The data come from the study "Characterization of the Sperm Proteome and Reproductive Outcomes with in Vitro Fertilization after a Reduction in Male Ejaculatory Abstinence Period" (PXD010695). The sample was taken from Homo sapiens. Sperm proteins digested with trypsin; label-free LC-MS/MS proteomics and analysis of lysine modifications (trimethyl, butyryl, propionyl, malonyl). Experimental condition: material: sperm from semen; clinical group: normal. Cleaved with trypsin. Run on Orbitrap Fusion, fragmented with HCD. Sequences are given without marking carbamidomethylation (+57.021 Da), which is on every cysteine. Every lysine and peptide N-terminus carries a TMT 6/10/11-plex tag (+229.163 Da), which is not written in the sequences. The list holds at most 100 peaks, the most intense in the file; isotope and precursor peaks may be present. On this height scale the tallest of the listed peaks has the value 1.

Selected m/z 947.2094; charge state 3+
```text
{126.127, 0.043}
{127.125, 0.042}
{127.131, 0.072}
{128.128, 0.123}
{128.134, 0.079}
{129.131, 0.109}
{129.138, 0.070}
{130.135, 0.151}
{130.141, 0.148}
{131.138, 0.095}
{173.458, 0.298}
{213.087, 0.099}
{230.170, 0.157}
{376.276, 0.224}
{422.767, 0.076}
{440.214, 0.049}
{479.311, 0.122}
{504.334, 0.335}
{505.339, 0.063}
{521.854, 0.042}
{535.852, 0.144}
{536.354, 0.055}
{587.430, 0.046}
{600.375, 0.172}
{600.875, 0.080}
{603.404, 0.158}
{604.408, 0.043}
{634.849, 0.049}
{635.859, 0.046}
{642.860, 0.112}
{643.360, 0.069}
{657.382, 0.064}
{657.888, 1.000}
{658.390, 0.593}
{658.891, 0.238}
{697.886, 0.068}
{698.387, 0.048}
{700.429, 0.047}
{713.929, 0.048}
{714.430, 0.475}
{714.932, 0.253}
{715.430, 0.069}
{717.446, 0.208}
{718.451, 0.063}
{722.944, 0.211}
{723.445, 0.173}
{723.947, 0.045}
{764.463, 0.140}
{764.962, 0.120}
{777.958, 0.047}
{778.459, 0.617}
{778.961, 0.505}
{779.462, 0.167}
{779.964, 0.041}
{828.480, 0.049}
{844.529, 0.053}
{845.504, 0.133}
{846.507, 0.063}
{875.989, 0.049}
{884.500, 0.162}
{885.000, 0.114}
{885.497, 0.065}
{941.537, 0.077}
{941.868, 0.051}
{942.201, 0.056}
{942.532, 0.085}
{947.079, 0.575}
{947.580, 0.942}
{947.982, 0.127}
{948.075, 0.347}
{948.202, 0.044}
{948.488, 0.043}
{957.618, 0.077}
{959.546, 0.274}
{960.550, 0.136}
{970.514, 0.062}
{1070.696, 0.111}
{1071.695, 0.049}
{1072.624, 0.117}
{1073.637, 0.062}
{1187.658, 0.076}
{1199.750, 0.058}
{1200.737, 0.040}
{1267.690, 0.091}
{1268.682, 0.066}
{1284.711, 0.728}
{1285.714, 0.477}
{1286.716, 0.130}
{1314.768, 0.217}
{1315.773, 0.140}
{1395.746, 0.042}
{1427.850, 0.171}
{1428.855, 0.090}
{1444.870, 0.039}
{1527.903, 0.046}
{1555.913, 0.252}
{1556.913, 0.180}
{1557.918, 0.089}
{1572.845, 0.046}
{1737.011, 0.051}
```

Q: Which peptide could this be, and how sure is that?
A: KQELIEDLQPDINQNVQK
Posterior probability: 99%
Close rivals: n/a

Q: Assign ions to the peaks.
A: 376.276 y1+, 504.334 y2+, 603.404 y3+, 717.446 y4+, 845.504 y5+, 959.546 y6+, 1072.624 y7+, 1187.658 y8+, 1284.711 y9+, 642.860 y9++, 587.430 b1+, 844.529 b3+, 422.767 b3++, 957.618 b4+, 479.311 b4++, 1070.696 b5+, 535.852 b5++, 1199.750 b6+, 600.375 b6++, 1314.768 b7+, 657.888 b7++, 1427.850 b8+, 714.430 b8++, 1555.913 b9+, 778.459 b9++, 884.500 b11++, 828.480 y5-NH3+, 1267.690 y9-NH3+, 1395.746 y10-NH3+, 697.886 y10-H2O++, 875.989 b11-NH3++, 941.537 parent-NH3+++, 213.087 int. PD, 440.214 int. PDIN, 230.170 cleaved tag, 126.127 tag reporter, 127.125 tag reporter, 127.131 tag reporter, 128.128 tag reporter, 128.134 tag reporter, 129.131 tag reporter, 129.138 tag reporter, 130.135 tag reporter, 130.141 tag reporter, 131.138 tag reporter, 505.339 y2+ isotope, 536.354 b5++ isotope, 600.875 b6++ isotope, 604.408 y3+ isotope, 643.360 y9++ isotope, 658.390 b7++ isotope, 658.891 b7++ 2nd isotope, 698.387 y10-H2O++ isotope, 714.932 b8++ isotope, 715.430 b8++ 2nd isotope, 718.451 y4+ isotope, 778.961 b9++ isotope, 779.462 b9++ 2nd isotope, 779.964 b9++ 3rd isotope, 846.507 y5+ isotope, 885.000 b11++ isotope, 885.497 b11++ 2nd isotope, 941.868 parent-NH3+++ isotope, 942.201 parent-NH3+++ 2nd isotope, 942.532 parent-NH3+++ 3rd isotope, 960.550 y6+ isotope, 1071.695 b5+ isotope, 1073.637 y7+ isotope, 1285.714 y9+ isotope, 1286.716 y9+ 2nd isotope, 1315.773 b7+ isotope, 1428.855 b8+ isotope, 1556.913 b9+ isotope, 1557.918 b9+ 2nd isotope

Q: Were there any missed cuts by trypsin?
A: Missed cleavage count: 1; located after K1.

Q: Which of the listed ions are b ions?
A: b1, b3, b4, b5, b6, b7, b8, b9 and b11.

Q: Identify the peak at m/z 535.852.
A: That peak, m/z 535.852, is b5++: the first 5 residues (KQELI), charge 2+.